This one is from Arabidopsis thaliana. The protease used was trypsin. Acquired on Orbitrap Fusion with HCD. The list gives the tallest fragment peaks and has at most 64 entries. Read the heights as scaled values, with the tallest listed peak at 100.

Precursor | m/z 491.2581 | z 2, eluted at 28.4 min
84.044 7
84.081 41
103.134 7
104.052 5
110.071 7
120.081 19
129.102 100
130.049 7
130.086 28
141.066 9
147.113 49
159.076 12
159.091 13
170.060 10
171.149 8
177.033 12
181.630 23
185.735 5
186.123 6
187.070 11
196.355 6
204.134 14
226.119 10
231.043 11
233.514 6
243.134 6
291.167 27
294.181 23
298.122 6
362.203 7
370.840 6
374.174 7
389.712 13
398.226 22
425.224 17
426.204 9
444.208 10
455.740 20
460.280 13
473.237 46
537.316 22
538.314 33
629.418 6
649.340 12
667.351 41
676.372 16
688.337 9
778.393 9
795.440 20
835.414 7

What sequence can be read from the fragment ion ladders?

The precursor appears at m/z 491.2581 with charge 2+; its neutral mass is 980.502 Da.

The y ladder begins at 19.018 (water plus a proton) and is read from the C-terminus:
y1 147.113: +128.095 = K
y2 294.181: +147.068 = F
y3 425.224: +131.043 = M
y4 538.314: +113.090 = L/I
y5 667.351: +129.037 = E
y6 795.440: +128.089 = K
Between the last y ion and the whole peptide (MH+): 186.07 = maybe W, or A + D, or E + G; order not shown

b ladder (N-terminus first), start = proton (1.007):
b(n) 187.070: +186.063 = maybe W, or A + D, or E + G; order not shown
b(n) 444.208: +257.138 = maybe E + K, or R + T; order not shown
b(n) 688.337: +244.129 = maybe F + P, or L/I + M; order not shown
b(n) 835.414: +147.077 = F
Subtracting water and the last b ion from MH+: 128.08 = K

Combined: <186.063>KELMFK. These steps give only the mass of each gap. Mass does not tell L from I, so L stands for either.

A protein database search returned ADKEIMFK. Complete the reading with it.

- AD: calculated 186.064, observed 186.063
Peptide mass: 980.500 Da (calculated).

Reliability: very strong
Assigned peaks: 129.102 is y1-18, 147.113 is y1, 84.081 is immonium K-17, 667.351 is y5, 538.314 is y4, 130.086 is y1-17, 294.181 is y2, 398.226 is y6^2, 795.440 is y6, 455.740 is y7^2, 120.081 is immonium F, 425.224 is y3, 389.712 is y6-17^2, 159.076 is a2, 649.340 is y5-18, 187.070 is b2, 444.208 is b4, 688.337 is b6, 426.204 is b4-18, 84.044 is immonium E-18, 835.414 is b7, 374.174 is int EIM, 243.134 is int EI, 104.052 is immonium M